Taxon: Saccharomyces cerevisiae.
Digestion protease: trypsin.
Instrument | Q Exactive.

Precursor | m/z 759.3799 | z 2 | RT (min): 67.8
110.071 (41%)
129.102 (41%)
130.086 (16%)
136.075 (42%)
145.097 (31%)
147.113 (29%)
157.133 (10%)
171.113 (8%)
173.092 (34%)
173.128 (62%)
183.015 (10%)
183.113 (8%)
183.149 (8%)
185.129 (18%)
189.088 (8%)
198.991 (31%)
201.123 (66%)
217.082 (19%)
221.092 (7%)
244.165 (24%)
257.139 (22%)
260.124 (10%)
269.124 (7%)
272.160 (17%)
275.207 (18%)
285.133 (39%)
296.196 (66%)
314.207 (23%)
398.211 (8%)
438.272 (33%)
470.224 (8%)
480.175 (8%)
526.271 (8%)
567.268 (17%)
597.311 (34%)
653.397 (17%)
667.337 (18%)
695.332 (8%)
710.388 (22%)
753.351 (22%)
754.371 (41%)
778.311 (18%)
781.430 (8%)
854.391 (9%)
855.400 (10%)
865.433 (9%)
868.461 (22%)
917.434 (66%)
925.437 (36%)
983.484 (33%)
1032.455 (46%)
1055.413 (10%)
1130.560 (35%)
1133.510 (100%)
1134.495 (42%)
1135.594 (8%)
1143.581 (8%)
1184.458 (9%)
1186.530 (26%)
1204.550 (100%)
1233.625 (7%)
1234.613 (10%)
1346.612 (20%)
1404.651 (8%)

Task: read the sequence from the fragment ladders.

For precursor m/z 759.3799 and charge 2+: neutral mass 1516.745 Da.

y series, reading in from the C-terminus, initial value water plus a proton (19.018):
y1 147.113: +128.095 = K
y2 275.207: +128.094 = K
y3 438.272: +163.065 = Y
y5 667.337: +229.065 = possibly D + N
y6 754.371: +87.034 = S
y7 917.434: +163.063 = Y
y8 1032.455: +115.021 = D
y9 1133.510: +101.055 = T
y10 1204.550: +71.040 = A
y12 1404.651: +200.101 = possibly L/I + S, or T + V
From the end of the y ladder to the whole peptide (MH+): 113.10 = L/I

b series | from N-terminus | start H+ (1.007):
b2 201.123: +200.116 = possibly L/I + S, or T + V
b3 314.207: +113.084 = L/I

Across the two ladders, b 201.123 to the complement of y 1404.651: 87.01 = S

That gives LSLATDYS[gap 229.065]YKK; these steps do not settle the rest. Any L could be I.

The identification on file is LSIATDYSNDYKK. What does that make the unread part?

229.065 Da is ND, whose residues add up to 229.070.
The peptide's calculated mass is 1516.741 Da.

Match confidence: 0.99
Identified fragments:
| m/z | ion |
|---|---|
| 1204.550 | y10 |
| 1133.510 | y9 |
| 296.196 | b3-18 |
| 201.123 | b2 |
| 917.434 | y7 |
| 173.128 | a2 |
| 1032.455 | y8 |
| 136.075 | immonium Y |
| 754.371 | y6 |
| 129.102 | y1-18 |
| 173.092 | internal AT |
| 438.272 | y3 |
| 145.097 | internal AT-28 |
| 147.113 | y1 |
| 1186.530 | y10-18 |
| 314.207 | b3 |
| 217.082 | internal TD |
| 667.337 | y5 |
| 185.129 | internal IA |
| 275.207 | y2 |
| 272.160 | internal SIA |
| 130.086 | y1-17 |
| 157.133 | internal IA-28 |
| 183.113 | b2-18 |
| 1404.651 | y12 |
| 480.175 | internal DYSN |
| 189.088 | internal TD-28 |